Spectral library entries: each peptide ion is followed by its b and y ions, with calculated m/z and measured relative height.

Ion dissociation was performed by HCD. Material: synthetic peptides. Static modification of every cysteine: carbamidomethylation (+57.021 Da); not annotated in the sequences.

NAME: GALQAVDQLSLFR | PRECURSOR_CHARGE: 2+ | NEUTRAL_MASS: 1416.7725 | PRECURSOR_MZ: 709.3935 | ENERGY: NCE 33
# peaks
  1176.64(220) [y10]
  1048.58(1000) [y9]
  977.54(744) [y8]
  878.47(800) [y7]
  763.45(377) [y6]
  635.39(191) [y5]
  540.31(48) [b6]
  522.30(262) [y4]
  441.25(99) [b5]
  435.27(108) [y3]
  370.21(78) [b4]
  322.19(160) [y2]
  242.15(540) [b3]
  175.12(390) [y1]
  129.07(46) [b2]

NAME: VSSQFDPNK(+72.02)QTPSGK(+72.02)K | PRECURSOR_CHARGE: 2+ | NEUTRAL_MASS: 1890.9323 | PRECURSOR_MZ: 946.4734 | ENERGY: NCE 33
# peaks
  1490.75(215) [y12]
  1343.68(350) [y11]
  1228.65(1000) [y10]
  1131.60(105) [y9]
  1017.56(147) [y8]
  817.44(162) [y7]
  689.38(384) [y6]
  664.29(65) [b6]
  614.83(131) [y10²⁺]
  588.34(926) [y5]
  549.27(90) [b5]
  491.28(105) [y4]
  404.25(224) [y3]
  402.20(96) [b4]
  347.23(162) [y2]
  187.11(225) [b2]
  147.11(142) [y1]

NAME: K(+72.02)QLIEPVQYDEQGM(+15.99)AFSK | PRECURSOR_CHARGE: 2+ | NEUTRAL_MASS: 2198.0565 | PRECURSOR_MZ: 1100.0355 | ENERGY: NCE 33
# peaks
  1644.72(108) [y14]
  1515.68(391) [y13]
  1418.63(39) [y12]
  1415.71(67) [b11]
  1319.56(55) [y11]
  1191.50(78) [y10]
  1028.44(87) [y9]
  913.41(117) [y8]
  784.37(53) [y7]
  684.39(51) [b5]
  656.31(123) [y6]
  599.29(61) [y5]
  555.35(102) [b4]
  452.25(111) [y4]
  442.27(840) [b3]
  381.21(58) [y3]
  329.18(1000) [b2]
  234.14(68) [y2]
  147.11(69) [y1]

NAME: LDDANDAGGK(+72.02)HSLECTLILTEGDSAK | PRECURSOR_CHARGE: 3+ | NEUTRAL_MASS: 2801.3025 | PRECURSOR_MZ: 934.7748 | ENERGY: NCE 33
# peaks
  1495.67(83) [b14]
  1253.54(129) [b12]
  1147.62(239) [y11]
  1046.57(215) [y10]
  933.49(684) [y9]
  820.40(1000) [y8]
  707.32(740) [y7]
  606.27(384) [y6]
  477.23(395) [y5]
  420.21(96) [y4]
  415.18(97) [b4]
  344.15(463) [b3]
  305.18(246) [y3]
  229.12(306) [b2]
  218.15(161) [y2]
  147.11(250) [y1]

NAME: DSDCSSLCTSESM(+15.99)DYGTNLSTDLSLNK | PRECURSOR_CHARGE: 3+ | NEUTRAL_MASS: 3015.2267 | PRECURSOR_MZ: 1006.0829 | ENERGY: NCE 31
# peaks
  1540.75(39) [y14]
  1425.72(157) [y13]
  1270.06(121) [y23²⁺]
  1262.66(542) [y12]
  1205.64(36) [y11]
  1183.03(13) [y21²⁺]
  1104.59(156) [y10]
  990.55(239) [y9]
  887.91(184) [y16²⁺]
  877.46(1000) [y8]
  790.43(524) [y7]
  689.38(278) [y6]
  574.36(457) [y5]
  565.16(38) [b5]
  461.27(520) [y4]
  374.24(389) [y3]
  318.09(29) [b3]
  261.16(520) [y2]
  203.07(35) [b2]
  147.11(439) [y1]

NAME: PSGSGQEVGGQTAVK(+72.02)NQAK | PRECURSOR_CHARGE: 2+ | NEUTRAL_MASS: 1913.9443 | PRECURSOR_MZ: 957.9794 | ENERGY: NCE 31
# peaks
  1730.87(28) [y17]
  1673.85(34) [y16]
  1586.81(71) [y15]
  1569.75(31) [b16]
  1529.79(58) [y14]
  1455.71(69) [b15]
  1401.73(188) [y13]
  1272.69(370) [y12]
  1255.59(187) [b14]
  1173.62(1000) [y11]
  1156.52(88) [b13]
  1116.60(157) [y10]
  1085.49(76) [b12]
  1059.58(76) [y9]
  984.44(36) [b11]
  931.52(278) [y8]
  909.45(10) [y18²⁺]
  865.94(25) [y17²⁺]
  849.41(60) [b17²⁺]
  837.43(17) [y16²⁺]
  830.47(297) [y7]
  799.36(58) [b9]
  765.40(27) [y14²⁺]
  759.44(281) [y6]
  742.34(389) [b8]
  728.36(29) [b15²⁺]
  701.37(27) [y13²⁺]
  660.37(654) [y5]
  643.27(481) [b7]
  636.85(31) [y12²⁺]
  587.31(5) [y11²⁺]
  514.23(452) [b6]
  460.25(427) [y4]
  386.17(44) [b5]
  346.21(167) [y3]
  329.15(136) [b4]
  242.11(86) [b3]
  218.15(230) [y2]
  185.09(114) [b2]
  147.11(111) [y1]

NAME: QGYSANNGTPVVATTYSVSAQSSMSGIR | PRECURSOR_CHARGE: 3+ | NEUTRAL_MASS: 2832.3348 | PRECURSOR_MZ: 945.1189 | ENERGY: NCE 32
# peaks
  1473.70(19) [y14]
  1372.65(72) [y13]
  1259.60(45) [b13]
  1209.59(150) [y12]
  1122.56(344) [y11]
  1089.50(125) [b11]
  1023.49(820) [y10]
  936.46(1000) [y9]
  893.37(49) [b9]
  865.42(715) [y8]
  823.40(35) [y16²⁺]
  737.36(494) [y7]
  737.35(494) [y14²⁺]
  686.83(37) [y13²⁺]
  650.33(182) [y6]
  605.30(15) [y12²⁺]
  512.25(371) [y10²⁺]
  507.22(249) [b5]
  433.21(42) [y8²⁺]
  432.26(266) [y4]
  349.15(15) [b3]
  345.22(93) [y3]
  288.20(45) [y2]
  186.09(249) [b2]
  175.12(950) [y1]

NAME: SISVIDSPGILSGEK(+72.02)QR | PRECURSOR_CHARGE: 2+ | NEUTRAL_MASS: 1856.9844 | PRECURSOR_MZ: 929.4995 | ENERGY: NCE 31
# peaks
  1657.88(36) [y15]
  1570.84(14) [y14]
  1471.78(253) [y13]
  1358.69(500) [y12]
  1243.66(449) [y11]
  1226.66(9) [b13]
  1156.63(1000) [y10]
  1082.61(9) [b11]
  1059.58(111) [y9]
  1002.56(54) [y8]
  969.53(25) [b10]
  889.47(307) [y7]
  799.42(17) [b8]
  785.93(13) [y14²⁺]
  776.39(417) [y6]
  736.39(2) [y13²⁺]
  702.37(49) [b7]
  689.36(128) [y5]
  632.34(59) [y4]
  622.34(8) [y11²⁺]
  615.33(24) [b6]
  578.82(103) [y10²⁺]
  530.29(3) [y9²⁺]
  503.29(55) [y3]
  501.78(6) [y8²⁺]
  500.31(24) [b5]
  387.22(204) [b4]
  303.18(57) [y2]
  288.16(305) [b3]
  201.12(302) [b2]
  175.12(167) [y1]

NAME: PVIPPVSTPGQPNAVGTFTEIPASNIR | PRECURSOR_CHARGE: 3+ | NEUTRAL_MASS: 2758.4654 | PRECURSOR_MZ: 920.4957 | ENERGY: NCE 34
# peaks
  1686.88(25) [y16]
  1589.83(9) [y15]
  1475.79(25) [y14]
  1454.80(42) [b15]
  1404.75(87) [y13]
  1355.73(38) [b14]
  1305.68(507) [y12]
  1284.69(12) [b13]
  1248.66(95) [y11]
  1225.64(14) [y24²⁺]
  1147.61(203) [y10]
  1128.58(14) [y22²⁺]
  1073.60(388) [b11]
  1000.54(376) [y9]
  985.01(9) [y19²⁺]
  945.54(12) [b10]
  899.49(216) [y8]
  791.47(193) [b8]
  770.45(269) [y7]
  690.42(54) [b7]
  657.37(1000) [y6]
  603.39(96) [b6]
  560.32(29) [y5]
  489.28(38) [y4]
  407.27(39) [b4]
  402.25(23) [y3]
  385.73(7) [y7²⁺]
  329.19(25) [y6²⁺]
  310.21(156) [b3]
  288.20(25) [y2]
  197.13(340) [b2]
  175.12(92) [y1]

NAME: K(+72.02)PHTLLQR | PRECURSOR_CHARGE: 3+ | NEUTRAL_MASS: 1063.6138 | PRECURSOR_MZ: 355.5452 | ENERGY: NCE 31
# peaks
  767.45(17) [y6]
  762.45(11) [b6]
  649.37(92) [b5]
  630.39(273) [y5]
  536.28(222) [b4]
  529.35(265) [y4]
  445.76(7) [b7²⁺]
  435.24(333) [b3]
  432.76(373) [y7²⁺]
  416.26(1000) [y3]
  384.23(194) [y6²⁺]
  381.73(1) [b6²⁺]
  325.19(140) [b5²⁺]
  315.70(13) [y5²⁺]
  303.18(577) [y2]
  298.18(108) [b2]
  268.64(187) [b4²⁺]
  218.12(161) [b3²⁺]
  208.63(44) [y3²⁺]
  175.12(389) [y1]

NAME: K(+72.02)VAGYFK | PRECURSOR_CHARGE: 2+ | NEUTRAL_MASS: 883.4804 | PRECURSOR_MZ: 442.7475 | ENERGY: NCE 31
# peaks
  738.38(27) [b6]
  684.37(303) [y6]
  591.31(7) [b5]
  585.30(1000) [y5]
  514.27(175) [y4]
  457.24(29) [y3]
  428.25(19) [b4]
  371.23(89) [b3]
  300.19(176) [b2]
  296.16(11) [b5²⁺]
  294.18(272) [y2]
  147.11(403) [y1]

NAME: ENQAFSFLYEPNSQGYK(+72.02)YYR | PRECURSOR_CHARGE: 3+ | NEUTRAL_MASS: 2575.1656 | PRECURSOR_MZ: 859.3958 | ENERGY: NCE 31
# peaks
  1639.74(75) [y12]
  1476.68(163) [y11]
  1347.63(1000) [y10]
  1250.58(235) [y9]
  1229.55(9) [b10]
  1136.54(382) [y8]
  1103.02(84) [y17²⁺]
  1100.50(25) [b9]
  1067.50(120) [y16²⁺]
  1049.51(168) [y7]
  1038.47(47) [b17²⁺]
  937.44(186) [b8]
  921.45(898) [y6]
  864.43(162) [y5]
  824.36(86) [b7]
  701.36(408) [y4]
  677.29(35) [b6]
  674.32(794) [y10²⁺]
  625.79(27) [y9²⁺]
  590.26(122) [b5]
  525.26(125) [y7²⁺]
  501.25(421) [y3]
  443.19(152) [b4]
  432.72(70) [y5²⁺]
  372.15(116) [b3]
  338.18(326) [y2]
  244.09(235) [b2]
  175.12(634) [y1]

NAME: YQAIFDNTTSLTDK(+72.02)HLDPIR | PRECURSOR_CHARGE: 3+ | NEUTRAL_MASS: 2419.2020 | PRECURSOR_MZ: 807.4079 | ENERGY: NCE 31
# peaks
  1920.93(4) [b16]
  1682.87(19) [y14]
  1568.83(48) [y13]
  1467.78(97) [y12]
  1366.73(189) [y11]
  1279.70(99) [y10]
  1254.60(3) [b11]
  1166.62(271) [y9]
  1065.57(204) [y8]
  1065.05(115) [y18²⁺]
  1054.48(7) [b9]
  1029.53(66) [y17²⁺]
  1018.48(3) [b17²⁺]
  972.99(280) [y16²⁺]
  953.44(5) [b8]
  950.54(182) [y7]
  899.45(118) [y15²⁺]
  841.94(79) [y14²⁺]
  784.92(18) [y13²⁺]
  750.43(161) [y6]
  738.35(14) [b6]
  734.39(114) [y12²⁺]
  683.87(54) [y11²⁺]
  640.35(19) [y10²⁺]
  623.32(8) [b5]
  613.37(123) [y5]
  583.81(17) [y9²⁺]
  533.29(7) [y8²⁺]
  500.28(182) [y4]
  475.77(48) [y7²⁺]
  385.26(1000) [y3]
  375.72(18) [y6²⁺]
  363.17(843) [b3]
  292.13(936) [b2]
  288.20(21) [y2]
  193.13(2) [y3²⁺]
  175.12(177) [y1]